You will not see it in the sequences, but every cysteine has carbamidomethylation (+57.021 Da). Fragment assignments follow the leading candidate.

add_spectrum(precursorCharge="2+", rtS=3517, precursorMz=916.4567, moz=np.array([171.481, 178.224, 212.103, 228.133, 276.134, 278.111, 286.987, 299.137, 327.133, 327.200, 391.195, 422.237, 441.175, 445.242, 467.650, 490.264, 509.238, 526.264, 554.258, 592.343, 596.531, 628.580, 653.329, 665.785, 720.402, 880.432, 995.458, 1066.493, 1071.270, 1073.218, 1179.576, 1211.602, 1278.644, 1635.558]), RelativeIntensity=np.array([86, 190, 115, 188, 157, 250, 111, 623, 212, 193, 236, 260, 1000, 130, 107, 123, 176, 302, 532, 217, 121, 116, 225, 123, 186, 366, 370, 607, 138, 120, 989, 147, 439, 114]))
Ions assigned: 422.237 [y3+ +FQK]; 592.343 [y5+ +GL]; 720.402 [y7+ +GA]; 880.432 [y8+ +C]; 995.458 [y9+ +D]; 1066.493 [y10+ +A]; 1179.576 [y11+ +L]; 1278.644 [y12+ +V]; 327.133 [b2+ +YY]; 441.175 [b3+ +N]; 554.258 [b4+ +L]; 653.329 [b5+ +V]; 299.137 [a2+]; 526.264 [a4+]; 228.133 [int(NL)]; 276.134 [int(FQ)]; 278.111 [int(YN)]; 327.200 [int(NLV)]; 391.195 [int(YNL)]; 490.264 [int(YNLV)]
Match: YYNLVLADCGAGLFQK
Confidence: 99%
Precursor mass error: +0.8 ppm | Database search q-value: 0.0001 | Taxon: Mycolicibacterium smegmatis | Residues the ladder does not order: G10-A11, G12-L13, F14-K16

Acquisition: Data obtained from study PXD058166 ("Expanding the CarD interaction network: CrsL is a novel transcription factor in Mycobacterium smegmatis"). The sample was sourced from Mycolicibacterium smegmatis. Recorded for this sample: material: cells; genotype: ApeB-FLAG; treatment: anhydrotetracycline induction; dose: 10 ng/mL anhydrotetracycline; time: stationary phase (24 h); medium: Middlebrook 7H9 with 0.2% glycerol and 0.05% Tween 80; extract: anti-FLAG immunoprecipitation eluate. Proteins were digested with trypsin. Tandem mass spectra were obtained on Orbitrap Fusion Lumos by means of HCD fragmentation.